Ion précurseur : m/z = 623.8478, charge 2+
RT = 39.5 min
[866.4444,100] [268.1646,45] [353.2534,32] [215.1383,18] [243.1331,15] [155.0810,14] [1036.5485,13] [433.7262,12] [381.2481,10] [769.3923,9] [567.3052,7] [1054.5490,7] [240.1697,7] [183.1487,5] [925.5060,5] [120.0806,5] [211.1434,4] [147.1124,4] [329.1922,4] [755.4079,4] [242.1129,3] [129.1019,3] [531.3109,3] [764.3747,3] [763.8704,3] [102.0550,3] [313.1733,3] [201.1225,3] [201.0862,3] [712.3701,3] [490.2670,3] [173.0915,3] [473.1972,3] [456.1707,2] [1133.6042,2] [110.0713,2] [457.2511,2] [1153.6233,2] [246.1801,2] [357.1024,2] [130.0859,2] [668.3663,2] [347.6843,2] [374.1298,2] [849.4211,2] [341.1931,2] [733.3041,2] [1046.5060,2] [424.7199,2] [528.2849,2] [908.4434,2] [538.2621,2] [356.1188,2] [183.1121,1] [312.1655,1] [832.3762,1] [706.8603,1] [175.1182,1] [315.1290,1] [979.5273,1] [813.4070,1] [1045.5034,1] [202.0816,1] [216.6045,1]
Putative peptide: LPGLPGSPAGAPGR [confident]
Mods: none
Error: -1.5 ppm
Bond coverage: 11 of 13
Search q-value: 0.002
Peak identities: 866.4444 = y10+ | 268.1646 = b3+ | 353.2534 = a4+ | 155.0810 = int PG | 1036.5485 = y12+ | 433.7262 = y10++ | 381.2481 = b4+ | 769.3923 = y9+ | 567.3052 = y13++ | 240.1697 = a3+ | 183.1487 = a2+ | 211.1434 = b2+ | 329.1922 = y3+ | 242.1129 = int PGS | 313.1733 = y7++ | 712.3701 = y8+ | 490.2670 = y11++ | 1133.6042 = y13+ | 457.2511 = y5+ | 347.6843 = y8-H2O++ | 849.4211 = y10-NH3+ | 424.7199 = y10-H2O++ | 528.2849 = y6+ | 312.1655 = y3-NH3+ | 175.1182 = y1+ | 979.5273 = y11+

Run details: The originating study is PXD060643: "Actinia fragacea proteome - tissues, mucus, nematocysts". The sample analysed here came from Actinia fragacea. The sample: extract: SDT buffer protein extract, trypsin digest. The protein sample was treated with trypsin for digestion. Note that the data were acquired on Q Exactive HF with HCD fragmentation.